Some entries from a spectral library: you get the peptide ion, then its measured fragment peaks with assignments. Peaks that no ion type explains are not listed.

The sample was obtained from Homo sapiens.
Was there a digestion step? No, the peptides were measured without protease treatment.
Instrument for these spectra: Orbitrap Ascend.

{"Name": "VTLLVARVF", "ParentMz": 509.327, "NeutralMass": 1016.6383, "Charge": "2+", "productMz": [120.081, 166.086, 173.129, 183.113, 187.144, 199.181, 201.123, 215.139, 227.176, 265.155, 296.197, 328.223, 399.296, 421.256, 427.291, 492.293, 591.362, 704.446, 753.497, 817.531, 852.563, 900.561, 918.580], "RelativeIntensity": [24, 10, 21, 13, 8, 14, 17, 5, 6, 3, 34, 5, 4, 5, 4, 45, 99, 100, 6, 95, 9, 3, 34], "assignment": ["imm F", "y1", "a2", "b2-H2O", "int TL-CO", "int LL-CO", "b2", "int TL", "int LL", "y2", "b3-H2O", "int TLL", "a4", "y3", "b4", "y4", "y5", "y6", "b7", "y7", "b8", "y8-H2O", "y8"]}
How sure: firm

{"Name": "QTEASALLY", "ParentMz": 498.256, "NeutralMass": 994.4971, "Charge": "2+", "productMz": [136.076, 182.081, 201.087, 212.104, 213.088, 295.166, 302.136, 341.146, 359.157, 412.184, 413.167, 570.253, 588.263, 673.352, 683.336, 701.347, 796.418], "RelativeIntensity": [79, 100, 54, 9, 6, 41, 9, 11, 9, 9, 14, 54, 55, 18, 66, 56, 10], "assignment": ["imm Y", "y1", "int EA", "b2-H2O", "b2-NH3", "y2", "int TEA", "b3-H2O", "b3", "b4-H2O", "b4-NH3", "b6-H2O", "b6", "a7", "b7-H2O", "b7", "b8-H2O"]}
How sure: firm

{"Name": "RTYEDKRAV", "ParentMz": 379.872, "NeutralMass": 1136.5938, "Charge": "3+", "productMz": [136.076, 228.650, 237.164, 258.157, 294.676, 345.225, 393.227, 421.219, 473.321, 522.268, 550.263, 588.346, 665.293], "RelativeIntensity": [84, 25, 27, 80, 43, 50, 51, 100, 63, 47, 93, 50, 43], "assignment": ["imm Y", "y4-NH3++", "y4++", "b2", "y5++", "y3", "a3", "b3", "y4", "a4", "b4", "y5", "b5"]}
How sure: firm

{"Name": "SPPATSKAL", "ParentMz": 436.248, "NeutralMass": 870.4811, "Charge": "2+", "productMz": [132.103, 157.097, 167.118, 185.093, 195.113, 216.135, 287.169, 331.234, 344.206, 357.177, 388.221, 485.273, 519.313, 556.309, 590.358, 687.404, 784.459], "RelativeIntensity": [3, 58, 3, 10, 5, 6, 4, 7, 17, 6, 6, 16, 9, 13, 5, 100, 24], "assignment": ["y1", "a2", "int PP-CO", "b2", "int PP", "int SK", "y6-NH3++", "y3", "y7++", "int PATS", "int ATSK", "int PATSK", "y5", "int PATSKA", "y6", "y7", "y8"]}
How sure: firm